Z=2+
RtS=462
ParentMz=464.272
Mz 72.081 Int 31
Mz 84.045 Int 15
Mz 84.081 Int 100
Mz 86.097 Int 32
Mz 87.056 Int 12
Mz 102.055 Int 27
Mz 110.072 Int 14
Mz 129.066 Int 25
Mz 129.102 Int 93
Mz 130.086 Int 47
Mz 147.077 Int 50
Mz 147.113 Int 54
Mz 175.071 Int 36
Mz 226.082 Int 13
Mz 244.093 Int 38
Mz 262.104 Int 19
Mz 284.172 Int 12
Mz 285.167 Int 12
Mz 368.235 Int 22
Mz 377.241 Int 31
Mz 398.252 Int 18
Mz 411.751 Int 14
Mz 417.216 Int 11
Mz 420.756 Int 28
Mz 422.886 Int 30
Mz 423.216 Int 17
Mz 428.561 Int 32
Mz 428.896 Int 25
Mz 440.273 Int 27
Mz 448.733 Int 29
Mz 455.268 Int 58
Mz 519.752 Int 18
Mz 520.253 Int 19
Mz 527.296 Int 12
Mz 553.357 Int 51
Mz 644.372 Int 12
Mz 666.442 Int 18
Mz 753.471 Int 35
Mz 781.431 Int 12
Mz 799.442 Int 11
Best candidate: SSSLLRHK (50%); else SSSLIRHK (50%)
The sequence fits with Ile and with Leu.
Observed mass: 926.529 Da
Interpreted peaks, taking the likeliest candidate: 147.113: y_1, 284.172: y_2, 440.273: y_3, 553.357: y_4, 666.442: y_5, 753.471: y_6, 377.241: y_6++, 420.756: y_7++, 175.071: b_2, 262.104: b_3, 644.372: b_6, 781.431: b_7, 129.102: y_1-H2O, 130.086: y_1-NH3, 368.235: y_6-H2O++, 411.751: y_7-H2O++, 244.093: b_3-H2O, 147.077: a_2, 455.268: precursor-H2O++, 84.081: immonium K-NH3, 86.097: immonium L/I, 110.072: immonium H

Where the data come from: The sample under study is from Homo sapiens. Recorded for this sample: strain: U2OS; treatment: hydroxyurea; time: 24 h; extract: His10-SUMO-2 conjugate purification (denaturing). Protease: trypsin. Fragmentation mode: HCD.